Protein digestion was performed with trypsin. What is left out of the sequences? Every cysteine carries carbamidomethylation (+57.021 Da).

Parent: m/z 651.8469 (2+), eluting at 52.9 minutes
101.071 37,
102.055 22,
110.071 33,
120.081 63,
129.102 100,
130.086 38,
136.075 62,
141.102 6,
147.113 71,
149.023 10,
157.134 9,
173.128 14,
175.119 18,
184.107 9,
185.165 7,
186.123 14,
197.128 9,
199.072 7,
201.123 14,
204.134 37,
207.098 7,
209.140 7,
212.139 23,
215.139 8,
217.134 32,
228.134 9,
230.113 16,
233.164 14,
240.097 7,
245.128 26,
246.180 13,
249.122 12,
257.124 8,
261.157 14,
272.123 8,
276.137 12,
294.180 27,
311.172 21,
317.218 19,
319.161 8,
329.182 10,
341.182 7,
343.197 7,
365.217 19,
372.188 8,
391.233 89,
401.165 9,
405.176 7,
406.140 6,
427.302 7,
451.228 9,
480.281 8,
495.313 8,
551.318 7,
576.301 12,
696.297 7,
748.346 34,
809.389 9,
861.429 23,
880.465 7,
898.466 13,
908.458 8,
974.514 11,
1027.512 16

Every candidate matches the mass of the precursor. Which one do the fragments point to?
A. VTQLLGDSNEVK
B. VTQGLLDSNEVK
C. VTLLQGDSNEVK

A
Ion matches (b and y): 8 for A, 6 for B and 5 for C.

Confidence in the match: 0.99
Peak identities:
  101.071 immonium Q
  102.055 immonium E
  129.102 y_1-H2O
  130.086 y_1-NH3
  147.113 y_1
  173.128 a_2
  201.123 b_2
  246.180 y_2
  311.172 b_3-H2O
  329.182 b_3
  343.197 int TQL
  576.301 y_5
  748.346 y_7
  861.429 y_8
  974.514 y_9
Apparently also in the isolation window: M(ox)KEFAEAYLGK, 2+, precursor 651.82. Ions: y_2 204.134, b_2 276.137, y_3 317.218, b_3 405.176, y_4 480.281, y_5 551.318, y_8 898.466, y_9 1027.512